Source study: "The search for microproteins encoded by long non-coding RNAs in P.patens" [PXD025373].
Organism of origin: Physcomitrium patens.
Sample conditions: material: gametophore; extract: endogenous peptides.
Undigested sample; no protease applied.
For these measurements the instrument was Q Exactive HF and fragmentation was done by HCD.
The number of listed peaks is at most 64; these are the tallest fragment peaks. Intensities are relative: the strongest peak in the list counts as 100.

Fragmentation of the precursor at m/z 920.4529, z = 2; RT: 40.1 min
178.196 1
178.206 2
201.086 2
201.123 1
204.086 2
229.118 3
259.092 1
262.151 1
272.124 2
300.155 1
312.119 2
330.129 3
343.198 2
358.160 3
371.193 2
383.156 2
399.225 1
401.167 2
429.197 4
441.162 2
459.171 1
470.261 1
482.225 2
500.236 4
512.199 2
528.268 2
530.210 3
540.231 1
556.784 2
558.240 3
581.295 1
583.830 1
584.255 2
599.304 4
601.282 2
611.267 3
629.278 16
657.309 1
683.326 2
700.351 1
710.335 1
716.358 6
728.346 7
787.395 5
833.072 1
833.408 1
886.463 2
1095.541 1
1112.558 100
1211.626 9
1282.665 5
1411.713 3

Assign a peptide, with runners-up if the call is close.
VEEAEAVPEVAPEVESR, probability 99%

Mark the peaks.
1112.558 = y10 | 629.278 = b6 | 1211.626 = y11 | 728.346 = b7 | 716.358 = y6 | 1282.665 = y12 | 787.395 = y7 | 429.197 = b4 | 229.118 = b2 | 558.240 = b5 | 330.129 = int(EEA) | 1411.713 = y13 | 611.267 = b6-H2O | 358.160 = b3 | 886.463 = y8 | 371.193 = int(AEAV) | 601.282 = a6 | 201.086 = int(EA) | 272.124 = int(AEA) | 401.167 = int(EAEA) | 312.119 = int(EEA-H2O) | 556.784 = y10++ | 300.155 = int(EAV) | 700.351 = a7 | 1095.541 = y10-NH3 | 459.171 = int(EEAE) | 201.123 = a2 | 262.151 = y2 | 540.231 = b5-H2O | 710.335 = b7-H2O | 259.092 = int(EE)